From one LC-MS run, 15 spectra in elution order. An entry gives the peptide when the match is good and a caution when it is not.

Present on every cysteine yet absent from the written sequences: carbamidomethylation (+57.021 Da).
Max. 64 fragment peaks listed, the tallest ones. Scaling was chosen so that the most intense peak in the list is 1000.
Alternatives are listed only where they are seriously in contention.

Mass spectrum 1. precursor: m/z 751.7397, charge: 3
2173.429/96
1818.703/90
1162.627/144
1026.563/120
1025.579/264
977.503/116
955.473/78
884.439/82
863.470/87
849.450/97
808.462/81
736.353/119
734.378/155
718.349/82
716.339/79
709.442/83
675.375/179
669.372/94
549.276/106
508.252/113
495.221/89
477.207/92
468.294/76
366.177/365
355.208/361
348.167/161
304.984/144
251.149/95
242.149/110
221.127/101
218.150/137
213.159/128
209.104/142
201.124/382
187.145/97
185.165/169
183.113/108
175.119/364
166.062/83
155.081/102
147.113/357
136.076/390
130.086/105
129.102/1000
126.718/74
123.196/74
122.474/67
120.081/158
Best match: EVHEQLLQLHSTQLQLHAK as its M+1 isotope, confident
Matched peaks: y(1)-H2O 129.102; a(2) 201.124; b(3) 366.177; y(3) 355.208; y(1) 147.113; y(9) 1025.579; y(17)³⁺ 675.375; b(3)-H2O 348.167; y(10) 1162.627; y(2) 218.150; b(6) 736.353; b(8) 977.503; int. HEQL 508.252; y(1)-NH3 130.086; b(7) 849.450; b(4)-H2O 477.207; b(4) 495.221; y(6) 709.442; b(6)-H2O 718.349; y(4) 468.294

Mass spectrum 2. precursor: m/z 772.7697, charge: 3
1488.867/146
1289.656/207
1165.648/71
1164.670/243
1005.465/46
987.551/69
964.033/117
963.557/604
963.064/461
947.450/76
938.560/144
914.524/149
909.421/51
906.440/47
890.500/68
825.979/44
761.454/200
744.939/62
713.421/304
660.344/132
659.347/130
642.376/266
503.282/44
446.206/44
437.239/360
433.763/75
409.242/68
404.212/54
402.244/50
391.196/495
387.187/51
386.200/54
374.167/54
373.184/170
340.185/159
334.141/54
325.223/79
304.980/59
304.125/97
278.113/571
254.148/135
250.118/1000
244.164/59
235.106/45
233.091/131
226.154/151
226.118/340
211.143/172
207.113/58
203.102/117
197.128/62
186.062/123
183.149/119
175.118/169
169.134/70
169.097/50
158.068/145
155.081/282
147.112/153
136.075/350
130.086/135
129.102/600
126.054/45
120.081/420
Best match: NYLPPLEPVKPEPKPLVQEK as its M+1 isotope, confident
Matched peaks: a(2) 250.118; y(17)²⁺ 13C 963.557; y(1)-H2O 129.102; b(2) 278.113; b(3) 391.196; y(17)²⁺ 963.064; int. PPLE 437.239; immonium Y 136.075; y(6) 713.421; y(17)³⁺ 642.376; y(10) 1164.670; int. LP 211.143; b(3)-H2O 373.184; int. PLE 340.185; y(1) 147.112; int. KP 226.154; y(16)²⁺ 914.524; y(13) 1488.867; y(8) 938.560; y(1)-NH3 130.086; int. LP-CO 183.149; int. PVK 325.223; int. PV-CO 169.134; int. PV 197.128; y(13)²⁺ 744.939; y(3) 404.212; y(3)-H2O 386.200; b(3)-NH3 374.167; y(3)-NH3 387.187; y(4) 503.282

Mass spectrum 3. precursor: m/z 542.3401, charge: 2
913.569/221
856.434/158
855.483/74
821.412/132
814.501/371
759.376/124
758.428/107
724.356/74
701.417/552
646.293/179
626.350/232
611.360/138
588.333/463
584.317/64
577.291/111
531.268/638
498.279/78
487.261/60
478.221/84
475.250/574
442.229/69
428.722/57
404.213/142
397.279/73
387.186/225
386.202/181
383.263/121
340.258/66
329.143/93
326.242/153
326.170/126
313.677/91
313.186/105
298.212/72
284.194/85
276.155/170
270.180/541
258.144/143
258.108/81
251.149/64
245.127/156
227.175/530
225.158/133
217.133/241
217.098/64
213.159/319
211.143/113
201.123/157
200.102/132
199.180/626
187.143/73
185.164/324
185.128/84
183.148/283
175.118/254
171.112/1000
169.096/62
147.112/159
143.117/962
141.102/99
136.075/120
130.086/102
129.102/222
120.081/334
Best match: AVVLLIAQEK, confident
Matched peaks: b(2) 171.112; a(2) 143.117; int. LL-CO 199.180; y(4) 475.250; y(6) 701.417; b(3) 270.180; int. LL 227.175; y(5) 588.333; y(7) 814.501; int. VL-CO 185.164; int. VL 213.159; y(3)-NH3 387.186; y(1)-H2O 129.102; y(8) 913.569; y(3)-H2O 386.202; y(2) 276.155; y(1) 147.112; int. VLL 326.242; y(2)-H2O 258.144; y(3) 404.213; int. AQ 200.102; b(4) 383.263; int. IAQ 313.186; y(1)-NH3 130.086; int. AQE 329.143; int. IA 185.128; int. QE 258.108; int. LIA 298.212; int. IAQE 442.229; int. LLI 340.258

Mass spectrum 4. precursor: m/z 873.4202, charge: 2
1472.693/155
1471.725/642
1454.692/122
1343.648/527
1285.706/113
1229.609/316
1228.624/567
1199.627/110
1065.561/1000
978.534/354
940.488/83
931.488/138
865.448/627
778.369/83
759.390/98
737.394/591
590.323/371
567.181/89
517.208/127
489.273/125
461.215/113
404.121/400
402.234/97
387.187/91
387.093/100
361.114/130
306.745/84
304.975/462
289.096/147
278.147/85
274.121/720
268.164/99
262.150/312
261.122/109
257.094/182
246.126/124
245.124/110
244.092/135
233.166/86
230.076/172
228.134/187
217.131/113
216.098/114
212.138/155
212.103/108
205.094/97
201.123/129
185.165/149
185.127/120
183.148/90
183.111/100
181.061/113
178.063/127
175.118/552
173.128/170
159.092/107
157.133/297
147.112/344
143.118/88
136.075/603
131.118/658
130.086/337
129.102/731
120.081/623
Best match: LCQDYSLQFTNLSR as its M+1 isotope, confident
Matched peaks: y(9) 1065.561; b(2) 274.121; y(12) 1471.725; y(7) 865.448; immonium F 120.081; immonium Y 136.075; y(6) 737.394; y(10) 1228.624; y(1) 175.118; y(11) 1343.648; int. CQD 404.121; y(5) 590.323; y(8) 978.534; y(2) 262.150; int. NL 228.134; int. SL-CO 173.128; int. CQ 289.096; int. QD 244.092; int. SL 201.123; b(4) 517.208; y(4) 489.273; a(2) 246.126; y(12)-NH3 1454.692; int. TN 216.098; y(2)-NH3 245.124; int. SL-H2O 183.111; int. CQDY 567.181

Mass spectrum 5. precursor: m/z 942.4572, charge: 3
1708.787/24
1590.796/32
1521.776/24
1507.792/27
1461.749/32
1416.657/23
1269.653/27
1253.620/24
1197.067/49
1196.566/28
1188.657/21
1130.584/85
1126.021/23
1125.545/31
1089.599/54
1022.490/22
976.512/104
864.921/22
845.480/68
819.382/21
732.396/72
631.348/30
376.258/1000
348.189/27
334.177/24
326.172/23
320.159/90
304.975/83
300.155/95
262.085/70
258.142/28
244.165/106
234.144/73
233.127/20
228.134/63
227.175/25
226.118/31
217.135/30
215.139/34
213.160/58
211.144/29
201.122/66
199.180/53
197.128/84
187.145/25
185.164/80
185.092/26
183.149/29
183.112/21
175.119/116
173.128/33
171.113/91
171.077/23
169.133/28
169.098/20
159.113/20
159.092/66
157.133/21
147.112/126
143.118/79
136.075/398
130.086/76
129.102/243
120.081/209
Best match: VGYLAASQCFHEGTDVIMLTTNQIR as its M+1 isotope, leaning; or VGYLAASQ[Deamidated]CFHEGTDVIMLTTNQIR, doubtful
Matched peaks, assuming the first: immonium Y 136.075; a(2) 129.102; immonium F 120.081; y(1) 175.119; y(8) 976.512; b(3) 320.159; y(6) 732.396; y(7) 845.480; y(9) 1089.599; y(21)²⁺ 13C 1197.067; y(14) 1590.796; y(13) 1461.749; y(19)²⁺ 1125.545; y(5) 631.348; y(21)²⁺ 1196.566; int. YLA 348.189; int. GYL 334.177; y(10) 1188.657

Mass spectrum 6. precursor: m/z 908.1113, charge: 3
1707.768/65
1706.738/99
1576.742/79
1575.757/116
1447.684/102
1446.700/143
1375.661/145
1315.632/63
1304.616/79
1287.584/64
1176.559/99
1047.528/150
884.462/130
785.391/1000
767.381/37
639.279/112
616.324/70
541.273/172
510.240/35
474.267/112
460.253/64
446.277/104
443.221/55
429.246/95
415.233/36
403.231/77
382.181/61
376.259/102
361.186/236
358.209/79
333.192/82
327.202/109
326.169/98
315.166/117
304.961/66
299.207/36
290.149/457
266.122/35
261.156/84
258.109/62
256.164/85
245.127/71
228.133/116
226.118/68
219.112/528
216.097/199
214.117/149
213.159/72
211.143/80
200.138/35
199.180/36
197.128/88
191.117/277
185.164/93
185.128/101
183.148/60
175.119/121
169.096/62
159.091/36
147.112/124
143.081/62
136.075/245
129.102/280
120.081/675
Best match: FAAALVSQVQMEAAQEYVPFHQEK as its M+1 isotope, confident
Matched peaks: y(6) 785.391; immonium F 120.081; b(2) 219.112; b(3) 290.149; y(1)-H2O 129.102; a(2) 191.117; immonium Y 136.075; b(4) 361.186; int. SQ 216.097; y(4) 541.273; y(8) 1047.528; int. AAA 214.117; y(11) 1375.661; y(12) 1446.700; y(7) 884.462; y(1) 147.112; int. VSQ 315.166; int. QV 228.133; y(13) 1575.757; b(5) 474.267; int. AAAL 327.202; a(5) 446.277; int. AL 185.128; y(9) 1176.559; int. LV-CO 185.164; int. VP 197.128; int. AAL 256.164; a(4) 333.192; y(10) 1304.616; int. LV 213.159; int. PF 245.127; y(10)-NH3 1287.584; int. QE 258.109; int. AA 143.081; int. SQVQ 443.221; y(6)-H2O 767.381; int. QV-CO 200.138; int. HQ 266.122

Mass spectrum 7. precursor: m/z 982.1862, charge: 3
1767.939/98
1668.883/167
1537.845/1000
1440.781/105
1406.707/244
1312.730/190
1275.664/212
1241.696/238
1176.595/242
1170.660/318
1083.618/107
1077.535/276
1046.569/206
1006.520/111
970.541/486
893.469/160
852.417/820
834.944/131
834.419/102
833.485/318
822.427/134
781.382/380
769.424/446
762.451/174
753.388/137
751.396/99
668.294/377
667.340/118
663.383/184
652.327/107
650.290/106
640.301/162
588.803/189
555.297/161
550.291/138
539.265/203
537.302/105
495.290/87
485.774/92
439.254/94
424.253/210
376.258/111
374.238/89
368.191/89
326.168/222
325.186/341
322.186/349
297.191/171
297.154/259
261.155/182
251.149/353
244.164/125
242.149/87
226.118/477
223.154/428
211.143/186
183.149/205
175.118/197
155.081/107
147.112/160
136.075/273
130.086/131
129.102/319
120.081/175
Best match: TSVDQHLAPGAVVMPQAASLHAVIVEFR as its M+1 isotope, confident
Matched peaks: y(14) 1537.845; b(8) 852.417; y(8) 970.541; y(3)²⁺ 226.118; y(14)²⁺ 769.424; int. HL-CO 223.154; b(7) 781.382; b(6) 668.294; int. HL 251.149; y(2) 322.186; int. PGAV 325.186; y(7) 833.485; y(10) 1170.660; b(11) 1077.535; int. PQA 297.154; b(14) 1406.707; b(12) 1176.595; y(11) 1241.696; b(13) 1275.664; int. PGAVV 424.253; y(20)²⁺ 1046.569; b(11)²⁺ 539.265; y(1) 175.118; y(12) 1312.730; b(12)²⁺ 588.803; y(5) 663.383; immonium F 120.081; y(6) 762.451; y(15) 1668.883; a(6) 640.301; int. PGAVVM 555.297; y(4) 550.291; a(7) 753.388; y(15)²⁺ 834.944; int. PG 155.081; y(9) 1083.618; b(6)-H2O 650.290; y(13) 1440.781; y(16) 1767.939; y(8)²⁺ 485.774; int. PQAA 368.191

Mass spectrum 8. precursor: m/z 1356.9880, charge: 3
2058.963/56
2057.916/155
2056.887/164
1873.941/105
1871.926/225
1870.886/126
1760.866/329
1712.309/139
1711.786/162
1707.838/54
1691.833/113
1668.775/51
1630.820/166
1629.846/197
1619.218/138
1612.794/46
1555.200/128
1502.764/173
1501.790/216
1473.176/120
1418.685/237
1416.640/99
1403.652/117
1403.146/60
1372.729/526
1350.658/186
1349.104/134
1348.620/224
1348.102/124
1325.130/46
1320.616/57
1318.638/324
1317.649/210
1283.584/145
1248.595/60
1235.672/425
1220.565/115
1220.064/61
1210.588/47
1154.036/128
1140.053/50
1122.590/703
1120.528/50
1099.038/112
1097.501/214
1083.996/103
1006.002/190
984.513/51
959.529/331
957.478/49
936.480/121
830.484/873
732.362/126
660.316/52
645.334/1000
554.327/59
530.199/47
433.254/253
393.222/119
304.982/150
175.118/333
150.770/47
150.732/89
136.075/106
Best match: LYRPDSPQYQAVSMAYGEHLMQEHLYEPAGLVFAR as its M+2 isotope, confident
Matched peaks: b(5) 645.334; y(8) 830.484; y(10) 1122.590; y(12) 1372.729; y(11) 1235.672; y(1) 175.118; y(9) 959.529; y(15) 1760.866; b(3) 433.254; b(12) 1418.685; y(13) 1501.790; b(19)²⁺ 1097.501; y(14) 1629.846; y(17)²⁺ 1006.002; p-NH3³⁺ 1350.658; y(30)²⁺ 1711.786; b(22)²⁺ 1283.584; b(27)²⁺ 1619.218; b(20)²⁺ 1154.036; b(6) 732.362; b(16) 1870.886; b(23)²⁺ 1348.102; b(25)²⁺ 1473.176; y(3) 393.222; y(19)²⁺ 1099.038; immonium Y 136.075; y(16) 1873.941; b(24)²⁺ 1416.640; b(10) 1248.595; b(15) 1707.838; b(11)²⁺ 660.316; b(9) 1120.528; b(8) 957.478; y(14)-NH3 1612.794; y(23)²⁺ 1325.130

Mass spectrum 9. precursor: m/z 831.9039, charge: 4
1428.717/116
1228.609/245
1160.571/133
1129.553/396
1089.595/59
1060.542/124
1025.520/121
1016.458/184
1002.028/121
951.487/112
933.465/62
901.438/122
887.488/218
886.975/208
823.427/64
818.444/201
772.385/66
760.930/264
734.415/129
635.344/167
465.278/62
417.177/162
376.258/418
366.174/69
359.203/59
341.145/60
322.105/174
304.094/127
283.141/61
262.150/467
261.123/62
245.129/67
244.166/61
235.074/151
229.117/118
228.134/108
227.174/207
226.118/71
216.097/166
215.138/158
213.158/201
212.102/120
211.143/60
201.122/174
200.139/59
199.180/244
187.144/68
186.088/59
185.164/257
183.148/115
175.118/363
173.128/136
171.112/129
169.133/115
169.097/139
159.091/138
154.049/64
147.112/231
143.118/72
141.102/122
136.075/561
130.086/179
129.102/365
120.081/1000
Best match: LDHNTNYFAEAFEHN[Deamidated]GRPYSLLVYIPSR, fairly confident
Matched peaks: immonium F 120.081; immonium Y 136.075; y(2) 262.150; y(1) 175.118; y(13)²⁺ 760.930; y(15)²⁺ 886.975; y(14)²⁺ 818.444; a(2) 201.122; y(5) 635.344; y(20)²⁺ 1160.571; y(6) 734.415; y(18)²⁺ 1060.542; b(2) 229.117; y(16)²⁺ 951.487; y(4)-NH3²⁺ 228.134; b(3) 366.174; y(2)-NH3 245.129; y(3) 359.203

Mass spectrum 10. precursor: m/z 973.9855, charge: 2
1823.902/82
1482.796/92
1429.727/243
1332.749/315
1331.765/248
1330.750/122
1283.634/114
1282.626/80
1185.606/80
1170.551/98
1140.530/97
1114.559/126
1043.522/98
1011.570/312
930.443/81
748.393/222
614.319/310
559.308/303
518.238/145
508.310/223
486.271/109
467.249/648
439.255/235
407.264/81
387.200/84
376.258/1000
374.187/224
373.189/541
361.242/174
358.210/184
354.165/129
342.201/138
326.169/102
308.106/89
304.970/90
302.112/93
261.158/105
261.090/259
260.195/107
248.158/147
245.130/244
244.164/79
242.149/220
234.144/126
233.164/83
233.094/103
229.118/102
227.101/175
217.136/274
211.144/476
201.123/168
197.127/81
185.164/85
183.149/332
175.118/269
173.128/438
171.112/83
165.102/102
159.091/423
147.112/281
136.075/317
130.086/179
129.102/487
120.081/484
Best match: PLFCPFAALDQQPEVSK, confident
Matched peaks: y(1)-H2O 129.102; immonium F 120.081; b(2) 211.144; a(2) 183.149; y(5) 559.308; y(1) 147.112; y(13) 1429.727; b(3) 358.210; y(1)-NH3 130.086; b(4) 518.238; y(10) 1114.559; y(2) 234.144; int. PEV 326.169; y(9) 1043.522; int. PFAA 387.200; y(8) 930.443; y(11) 1185.606

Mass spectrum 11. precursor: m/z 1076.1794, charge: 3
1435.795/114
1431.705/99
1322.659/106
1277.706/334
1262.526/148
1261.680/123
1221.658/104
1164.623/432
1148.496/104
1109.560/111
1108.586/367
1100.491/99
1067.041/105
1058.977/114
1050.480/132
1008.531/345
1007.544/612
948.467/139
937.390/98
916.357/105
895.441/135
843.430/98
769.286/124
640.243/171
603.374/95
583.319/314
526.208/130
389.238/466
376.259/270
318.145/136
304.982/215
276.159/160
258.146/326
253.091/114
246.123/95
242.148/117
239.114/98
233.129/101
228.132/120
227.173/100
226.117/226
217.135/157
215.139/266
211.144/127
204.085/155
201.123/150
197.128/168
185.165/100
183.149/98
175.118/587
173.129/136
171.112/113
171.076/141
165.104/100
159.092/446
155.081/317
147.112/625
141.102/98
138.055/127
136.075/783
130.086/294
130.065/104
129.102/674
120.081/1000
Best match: SWDHNEFFAQFAGDHTLLTPGYSTIIEK as its M+2 isotope, fairly confident
Matched peaks: immonium F 120.081; immonium Y 136.075; y(1)-H2O 129.102; y(1) 147.112; y(9) 1007.544; y(3) 389.238; immonium W 159.092; y(10) 1108.586; y(2)-H2O 258.146; int. PG 155.081; y(1)-NH3 130.086; int. TL 215.139; b(5) 640.243; int. TL-H2O 197.128; y(2) 276.159; b(10) 1262.526; int. PGY 318.145; b(18)-NH3²⁺ 1050.480; b(4) 526.208; b(6) 769.286; y(13) 1435.795; b(18)²⁺ 1058.977; int. DH 253.091; b(7) 916.357; y(11) 1221.658; int. LL 227.173; b(19)-H2O²⁺ 1100.491; int. HT 239.114; b(16)-NH3²⁺ 937.390; y(5) 603.374; a(2) 246.123

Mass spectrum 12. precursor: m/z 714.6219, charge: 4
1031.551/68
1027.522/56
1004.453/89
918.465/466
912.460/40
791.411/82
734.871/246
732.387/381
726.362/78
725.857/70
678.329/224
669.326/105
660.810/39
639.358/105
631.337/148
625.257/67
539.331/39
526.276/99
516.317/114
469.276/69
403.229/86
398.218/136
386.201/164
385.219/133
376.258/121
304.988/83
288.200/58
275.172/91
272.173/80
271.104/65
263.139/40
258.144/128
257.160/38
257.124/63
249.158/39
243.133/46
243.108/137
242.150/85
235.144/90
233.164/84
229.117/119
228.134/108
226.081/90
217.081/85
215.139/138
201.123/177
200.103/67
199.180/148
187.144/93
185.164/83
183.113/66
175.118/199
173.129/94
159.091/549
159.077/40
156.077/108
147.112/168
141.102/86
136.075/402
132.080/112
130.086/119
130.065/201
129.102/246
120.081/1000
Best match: FLHQLKEENSELINQLWTDIQQK as its M+1 isotope, confident
Matched peaks: immonium F 120.081; immonium W 159.091; y(7) 918.465; y(6) 732.387; b(12)²⁺ 734.871; y(1)-H2O 129.102; b(11)²⁺ 678.329; int. DI-CO 201.123; y(1) 147.112; y(3)-NH3 386.201; y(5) 631.337; int. EL-CO 215.139; int. NQ 243.108; b(3) 398.218; y(3)-H2O 385.219; y(2)-NH3 258.144; int. DI 229.117; y(1)-NH3 130.086; y(4) 516.317; int. IN 228.134; b(11)-H2O²⁺ 669.326; b(5) 639.358; b(4) 526.276; y(2) 275.172; y(3) 403.229; int. SE 217.081; int. QL 242.150; a(2) 233.164; b(13)²⁺ 791.411; b(12)-NH3²⁺ 726.362; b(12)-H2O²⁺ 725.857; int. LINQ 469.276; y(8) 1031.551; int. QQ 257.124; int. EL 243.133; b(15)²⁺ 912.460; y(2)-H2O 257.160

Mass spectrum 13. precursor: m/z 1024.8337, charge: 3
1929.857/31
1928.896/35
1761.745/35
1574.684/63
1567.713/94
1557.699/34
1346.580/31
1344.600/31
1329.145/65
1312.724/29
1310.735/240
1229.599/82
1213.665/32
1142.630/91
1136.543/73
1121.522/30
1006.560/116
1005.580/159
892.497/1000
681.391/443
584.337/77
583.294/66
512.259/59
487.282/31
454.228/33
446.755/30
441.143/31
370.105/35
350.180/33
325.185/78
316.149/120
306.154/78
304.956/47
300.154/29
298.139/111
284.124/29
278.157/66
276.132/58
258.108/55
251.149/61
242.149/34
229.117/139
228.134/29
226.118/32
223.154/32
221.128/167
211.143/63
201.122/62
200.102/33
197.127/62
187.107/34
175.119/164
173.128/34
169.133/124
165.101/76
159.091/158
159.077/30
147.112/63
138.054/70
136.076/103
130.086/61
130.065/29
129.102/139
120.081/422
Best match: LDSVAQWMEHFETWPAHLPIVAHAER as its M+2 isotope, fairly confident
Matched peaks: y(8) 892.497; immonium F 120.081; y(12) 1310.735; y(1) 175.119; y(9) 1005.580; immonium W 159.091; b(2) 229.117; b(3) 316.149; b(3)-H2O 298.139; y(10) 1142.630; int. PAH 306.154; y(5) 583.294; b(13) 1574.684; int. LP 211.143; a(2) 201.122; int. HL 251.149; y(4) 512.259; int. SV 187.107; int. AQ 200.102; int. HL-CO 223.154; y(11) 1213.665; b(11) 1344.600; y(8)²⁺ 446.755

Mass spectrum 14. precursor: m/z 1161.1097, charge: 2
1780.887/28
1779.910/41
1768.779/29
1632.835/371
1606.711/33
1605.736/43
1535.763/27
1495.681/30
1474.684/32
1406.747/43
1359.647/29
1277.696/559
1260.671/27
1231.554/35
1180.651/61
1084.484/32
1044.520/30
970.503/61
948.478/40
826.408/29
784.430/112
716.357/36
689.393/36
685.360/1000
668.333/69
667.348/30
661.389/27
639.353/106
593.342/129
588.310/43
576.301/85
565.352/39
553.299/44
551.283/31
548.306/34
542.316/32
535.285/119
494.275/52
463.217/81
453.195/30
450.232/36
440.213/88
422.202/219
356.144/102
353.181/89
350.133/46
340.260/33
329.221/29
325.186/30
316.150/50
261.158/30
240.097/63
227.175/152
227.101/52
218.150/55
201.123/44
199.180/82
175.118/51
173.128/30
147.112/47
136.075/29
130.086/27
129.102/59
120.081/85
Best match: LLLSDFPEEPPLWVPPSGTAR, confident
Matched peaks: y(7) 685.360; y(12) 1277.696; y(15) 1632.835; b(2) 227.175; int. PPLWV 593.342; y(8) 784.430; y(12)²⁺ 639.353; int. PEE 356.144; int. PPSGT 440.213; immonium F 120.081; a(2) 199.180; int. LSDF 463.217; y(7)-NH3 668.333; y(11) 1180.651; y(9) 970.503; int. PE 227.101; int. PPLW 494.275; y(1) 175.118; int. LSD 316.150; int. SDF 350.133; int. LS 201.123; y(13) 1406.747; y(6) 588.310; y(16) 1779.910; b(6) 689.393; b(3) 340.260; b(5) 542.316; int. LS-CO 173.128; b(9) 1044.520; y(7)-H2O 667.348; int. PEEP 453.195; y(12)-NH3 1260.671; y(14) 1535.763; a(6) 661.389

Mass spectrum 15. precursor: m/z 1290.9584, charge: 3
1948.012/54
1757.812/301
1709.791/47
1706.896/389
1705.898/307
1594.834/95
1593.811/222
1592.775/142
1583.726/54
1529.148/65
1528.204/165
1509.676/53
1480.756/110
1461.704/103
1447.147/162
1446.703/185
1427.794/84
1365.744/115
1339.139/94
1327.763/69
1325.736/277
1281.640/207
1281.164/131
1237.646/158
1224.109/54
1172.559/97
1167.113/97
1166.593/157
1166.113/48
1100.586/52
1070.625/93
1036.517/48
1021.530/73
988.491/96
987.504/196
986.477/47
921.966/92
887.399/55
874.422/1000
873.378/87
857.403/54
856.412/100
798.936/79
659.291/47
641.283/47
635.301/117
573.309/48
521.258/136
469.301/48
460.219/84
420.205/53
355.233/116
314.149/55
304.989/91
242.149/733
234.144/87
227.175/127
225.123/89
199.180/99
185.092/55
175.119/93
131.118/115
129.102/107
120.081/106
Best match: IQLPSFQYSQ[Deamidated]DDDFLLDMDRDPASPSSIITSPLR as its M+2 isotope, leaning; or IQLPSFQYSQDDDFLLDMDRDPASPSSIITSPLR as its M+3 isotope, doubtful; or IQLPSFQ[Deamidated]YSQDDDFLLDMDRDPASPSSIITSPLR as its M+2 isotope, doubtful
Matched peaks, assuming the first: b(2) 242.149; y(31)²⁺ 1757.812; y(13) 1325.736; y(27)²⁺ 1528.204; b(3) 355.233; immonium F 120.081; y(1) 175.119; y(10) 1070.625; y(17)²⁺ 921.966; b(2)-NH3 225.123; int. PSFQ 460.219; y(15)²⁺ 798.936; b(28)-NH3²⁺ 1583.726; y(21)²⁺ 1166.113

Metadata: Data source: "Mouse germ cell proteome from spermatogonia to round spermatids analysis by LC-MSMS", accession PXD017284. The biological material was derived from Mus musculus. The sample: material: male germ cells; fraction: fraction 4. Cleaved with trypsin. How were the spectra acquired? On Q Exactive HF, using HCD.